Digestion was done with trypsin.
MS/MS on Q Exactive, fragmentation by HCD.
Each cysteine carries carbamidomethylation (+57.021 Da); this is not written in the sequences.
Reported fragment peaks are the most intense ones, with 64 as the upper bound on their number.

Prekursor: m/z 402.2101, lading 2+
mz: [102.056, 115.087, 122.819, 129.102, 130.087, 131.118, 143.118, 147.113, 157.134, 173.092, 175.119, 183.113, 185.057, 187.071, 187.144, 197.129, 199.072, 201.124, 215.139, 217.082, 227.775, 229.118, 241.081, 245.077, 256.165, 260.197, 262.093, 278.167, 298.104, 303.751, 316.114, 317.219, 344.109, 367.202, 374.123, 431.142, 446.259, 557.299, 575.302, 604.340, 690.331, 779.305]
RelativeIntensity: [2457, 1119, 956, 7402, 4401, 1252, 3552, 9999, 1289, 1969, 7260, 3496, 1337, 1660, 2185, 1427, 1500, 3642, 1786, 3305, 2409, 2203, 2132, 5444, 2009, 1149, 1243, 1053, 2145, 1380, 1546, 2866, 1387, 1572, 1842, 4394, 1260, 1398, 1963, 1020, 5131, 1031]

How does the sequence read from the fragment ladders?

Precursor at m/z 402.2101 and 2+, hence neutral mass 802.406 Da.

Reading the y ions from the C-terminus, with water plus a proton (19.018) as the start:
y1 147.113: +128.095 = K
y2 260.197: +113.084 = L/I
y3 317.219: +57.022 = G
y4 446.259: +129.040 = E
y5 575.302: +129.043 = E
y6 690.331: +115.029 = D
The last y ion falls 113.08 short of MH+, which corresponds to L/I

Peptide match LDEEGIK; calc. mass 802.407 Da. Note that the steps do not separate L from I.

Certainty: near certain, 99%
Peaks accounted for: 102.056 = E immonium, 129.102 = y1-H2O, 130.087 = y1-NH3, 147.113 = y1, 201.124 = a2, 229.118 = b2, 260.197 = y2, 298.104 = int(EEG-H2O), 316.114 = int(EEG), 317.219 = y3, 374.123 = int(DEE), 431.142 = int(DEEG), 446.259 = y4, 557.299 = y5-H2O, 575.302 = y5, 690.331 = y6